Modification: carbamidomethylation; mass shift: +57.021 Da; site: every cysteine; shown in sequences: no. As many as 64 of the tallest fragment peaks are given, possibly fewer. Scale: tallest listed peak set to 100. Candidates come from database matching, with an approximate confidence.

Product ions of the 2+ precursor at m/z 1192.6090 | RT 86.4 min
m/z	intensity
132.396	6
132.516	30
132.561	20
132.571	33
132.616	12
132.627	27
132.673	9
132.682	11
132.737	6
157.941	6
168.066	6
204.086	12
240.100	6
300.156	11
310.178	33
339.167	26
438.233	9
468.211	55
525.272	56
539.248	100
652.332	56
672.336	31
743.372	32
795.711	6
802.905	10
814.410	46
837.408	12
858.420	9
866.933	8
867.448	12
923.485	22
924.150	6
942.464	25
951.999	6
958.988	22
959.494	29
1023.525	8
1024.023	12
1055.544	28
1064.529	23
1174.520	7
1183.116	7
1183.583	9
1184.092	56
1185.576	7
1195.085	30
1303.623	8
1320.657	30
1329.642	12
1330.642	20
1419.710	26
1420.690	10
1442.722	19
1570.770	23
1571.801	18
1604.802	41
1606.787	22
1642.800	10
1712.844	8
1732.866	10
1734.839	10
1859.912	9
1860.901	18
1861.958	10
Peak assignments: 310.178 = y2 +YK, 438.233 = y3 +Q, 525.272 = y4 +S, 672.336 = y5 +F, 743.372 = y6 +A, 814.410 = y7 +A, 942.464 = y8 +Q, 1055.544 = y9 +L, 1320.657 = y11 +QH, 1419.710 = y12 +V, 1604.802 = y14 +GQ, 802.905 = y14 2+, 1732.866 = y15 +Q, 866.933 = y15 2+, 923.485 = y16 2+ +L, 958.988 = y17 2+ +A, 1023.525 = y18 2+ +E, 240.100 = b2 +(-17.03)-QQ, 339.167 = b3 +V, 468.211 = b4 +E, 539.248 = b5 +A, 652.332 = b6 +L, 837.408 = b8 +QG, 1064.529 = b10 +QV, 1329.642 = b12 +QH, 1442.722 = b13 +L, 1570.770 = b14 +Q, 1712.844 = b16 +AA, 1859.912 = b17 +F, 1303.623 = y11-NH3, 858.420 = y15-NH3 2+, 1183.583 = prec-H2O 2+, 1184.092 = prec-NH3 2+, 300.156 = int(VEA), 959.494 = y17 2+ isotope, 1024.023 = y18 2+ isotope, 1860.901 = b17 isotope
Rank 1: (-17.03)-QQVEALQGQVQHLQAAFSQYK
Probability correct: 99%
Elemental formula: C106H162N30O33 | Matched intensity: 72% | Protein match: Pulmonary surfactant-associated protein D (SFTPD, P35247) | Order not shown by the fragments: Q1-Q2, Q11-H12, Y20-K21

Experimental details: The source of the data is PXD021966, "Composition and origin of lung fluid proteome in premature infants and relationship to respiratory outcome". Sample species: Homo sapiens. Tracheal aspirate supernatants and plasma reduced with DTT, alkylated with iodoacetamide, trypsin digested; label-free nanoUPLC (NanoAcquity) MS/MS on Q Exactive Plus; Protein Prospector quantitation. The sample: material: tracheal aspirate; clinical group: intubated premature infant with lung injury. Protein digestion was performed with trypsin. Precursors were fragmented using HCD.